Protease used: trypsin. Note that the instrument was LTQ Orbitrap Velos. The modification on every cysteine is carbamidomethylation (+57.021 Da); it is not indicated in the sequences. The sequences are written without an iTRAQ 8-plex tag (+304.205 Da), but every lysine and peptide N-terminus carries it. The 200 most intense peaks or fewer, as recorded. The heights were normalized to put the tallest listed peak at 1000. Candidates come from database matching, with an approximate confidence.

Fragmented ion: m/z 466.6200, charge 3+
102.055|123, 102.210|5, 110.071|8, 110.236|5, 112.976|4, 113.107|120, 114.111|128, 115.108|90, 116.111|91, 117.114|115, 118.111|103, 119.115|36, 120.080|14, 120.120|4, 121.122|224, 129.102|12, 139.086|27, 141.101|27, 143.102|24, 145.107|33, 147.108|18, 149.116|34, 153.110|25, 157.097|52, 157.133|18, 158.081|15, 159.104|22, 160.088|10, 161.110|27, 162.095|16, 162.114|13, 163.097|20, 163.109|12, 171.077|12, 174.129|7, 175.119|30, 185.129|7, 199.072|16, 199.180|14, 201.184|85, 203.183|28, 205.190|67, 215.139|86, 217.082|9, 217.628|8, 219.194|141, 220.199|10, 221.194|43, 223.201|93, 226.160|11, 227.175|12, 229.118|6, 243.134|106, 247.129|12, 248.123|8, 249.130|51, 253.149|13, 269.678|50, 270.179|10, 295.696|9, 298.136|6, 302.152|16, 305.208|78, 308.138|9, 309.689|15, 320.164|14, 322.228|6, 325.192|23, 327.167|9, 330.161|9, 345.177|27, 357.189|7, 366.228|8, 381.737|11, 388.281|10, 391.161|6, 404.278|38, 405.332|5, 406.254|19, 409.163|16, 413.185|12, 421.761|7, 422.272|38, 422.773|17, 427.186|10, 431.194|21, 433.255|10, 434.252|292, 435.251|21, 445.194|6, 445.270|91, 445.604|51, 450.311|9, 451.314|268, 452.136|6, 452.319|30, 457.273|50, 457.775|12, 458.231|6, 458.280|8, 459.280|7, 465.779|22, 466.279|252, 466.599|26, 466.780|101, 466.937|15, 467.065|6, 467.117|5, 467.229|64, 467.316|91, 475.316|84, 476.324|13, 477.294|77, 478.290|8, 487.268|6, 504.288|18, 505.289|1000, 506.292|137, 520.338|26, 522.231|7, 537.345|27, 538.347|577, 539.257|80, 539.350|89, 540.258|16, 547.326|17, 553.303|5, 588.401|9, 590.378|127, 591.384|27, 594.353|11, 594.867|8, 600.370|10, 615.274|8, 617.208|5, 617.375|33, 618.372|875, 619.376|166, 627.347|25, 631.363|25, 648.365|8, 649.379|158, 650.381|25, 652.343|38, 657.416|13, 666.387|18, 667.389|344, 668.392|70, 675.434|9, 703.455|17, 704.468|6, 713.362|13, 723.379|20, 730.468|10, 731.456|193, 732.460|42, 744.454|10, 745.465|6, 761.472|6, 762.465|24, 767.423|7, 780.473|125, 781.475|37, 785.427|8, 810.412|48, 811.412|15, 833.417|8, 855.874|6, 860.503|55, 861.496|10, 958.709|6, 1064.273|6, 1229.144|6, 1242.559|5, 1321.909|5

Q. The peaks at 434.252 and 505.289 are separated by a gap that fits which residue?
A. Between the peaks lies a gap of 71.037, matching alanine (A), for which the residue mass is 71.037.

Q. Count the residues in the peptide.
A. Residue count: 7.

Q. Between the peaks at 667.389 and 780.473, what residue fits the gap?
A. The difference is 113.084, which corresponds to leucine or isoleucine (L/I), residue mass 113.084.

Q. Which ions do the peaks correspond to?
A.
451.314 y1 +K
226.160 y1^2+
538.347 y2 +S
269.678 y2^2+
667.389 y3 +E
780.473 y4 +L
434.252 b1 +E
505.289 b2 +A
618.372 b3 +I
731.456 b4 +L
860.503 b5 +E
520.338 y2-H2O
649.379 y3-H2O
325.192 y3-H2O^2+
762.465 y4-H2O
381.737 y4-H2O^2+
406.254 a1
477.294 a2
590.378 a3
157.133 internal AI-CO
185.129 internal AI
199.072 internal ES-H2O
199.180 internal IL-CO
215.139 internal LE-CO
217.082 internal ES
227.175 internal IL
243.134 internal LE
330.161 internal LES
102.055 imm(E)
305.208 whole tag
113.107 reporter
114.111 reporter
115.108 reporter
116.111 reporter
117.114 reporter
118.111 reporter
119.115 reporter
120.120 reporter
121.122 reporter
270.179 y2^2+ M+1
435.251 b1 M+1
452.319 y1 M+1
506.292 b2 M+1
539.350 y2 M+1
591.384 a3 M+1
619.376 b3 M+1
650.381 y3-H2O M+1
668.392 y3 M+1
732.460 b4 M+1
781.475 y4 M+1

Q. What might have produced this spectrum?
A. EAILESK
How sure: confident, 99%
Lower-ranked matches: none close

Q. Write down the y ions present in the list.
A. y1, y2, y3 and y4.